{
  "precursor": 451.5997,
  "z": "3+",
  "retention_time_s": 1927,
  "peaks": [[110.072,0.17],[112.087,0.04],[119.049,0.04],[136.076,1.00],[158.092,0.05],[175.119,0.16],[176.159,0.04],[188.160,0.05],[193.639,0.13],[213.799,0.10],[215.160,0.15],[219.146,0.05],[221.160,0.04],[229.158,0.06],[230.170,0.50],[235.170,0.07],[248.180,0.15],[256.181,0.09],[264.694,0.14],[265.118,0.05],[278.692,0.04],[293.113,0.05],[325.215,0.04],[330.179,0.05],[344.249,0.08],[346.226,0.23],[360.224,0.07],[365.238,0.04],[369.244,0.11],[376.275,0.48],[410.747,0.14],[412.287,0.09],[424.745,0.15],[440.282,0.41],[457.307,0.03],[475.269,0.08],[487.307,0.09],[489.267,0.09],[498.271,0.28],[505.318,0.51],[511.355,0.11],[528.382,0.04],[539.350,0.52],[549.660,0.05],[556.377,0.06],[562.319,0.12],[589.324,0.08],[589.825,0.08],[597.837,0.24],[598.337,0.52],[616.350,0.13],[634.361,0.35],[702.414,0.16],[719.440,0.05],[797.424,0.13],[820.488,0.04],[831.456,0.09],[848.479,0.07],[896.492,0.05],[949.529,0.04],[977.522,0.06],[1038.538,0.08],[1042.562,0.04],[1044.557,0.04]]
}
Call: (tmt)-RAVYEEK(tmt) (fairly confident, 90%)
Mods: a TMT 6/10/11-plex tag on the N-terminus and a TMT 6/10/11-plex tag on K7 | Formula: C55[13C]8H103N13[15N]2O17 | Theoretical neutral mass: 1351.7865 Da | Bonds covered: 6 of 6 | Precursor neutral mass: 1351.777 Da | Order not shown by the fragments: none
Fragment annotation: 112.09 [imm R-NH3]; 136.08 [imm Y]; 193.64 [b1++]; 229.16 [b2++]; 230.17 [cleaved tag]; 265.12 [int YE-CO]; 278.69 [b3++]; 293.11 [int YE]; 360.22 [b4++]; 376.28 [y1+]; 424.75 [b5++]; 440.28 [b2-NH3+]; 457.31 [b2+]; 487.31 [y2-H2O+]; 489.27 [b6++]; 505.32 [y2+]; 528.38 [a3+]; 539.35 [b3-NH3+]; 556.38 [b3+]; 616.35 [y3-H2O+]; 634.36 [y3+]; 702.41 [b4-NH3+]; 719.44 [b4+]; 797.42 [y4+]; 820.49 [a5+]; 831.46 [b5-NH3+]; 848.48 [b5+]; 896.49 [y5+]; 949.53 [a6+]; 977.52 [b6+]

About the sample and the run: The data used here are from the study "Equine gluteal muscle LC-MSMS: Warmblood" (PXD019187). The sample originates from Equus caballus. The sample: strain: Warmblood; material: gluteus medius muscle; mixed groups: myofibrillar myopathy and control horses in one TMT10 set; extract: RIPA buffer protein extract, tryptic peptides. Proteolysis was carried out with trypsin. Tandem mass spectra were obtained on Q Exactive HF.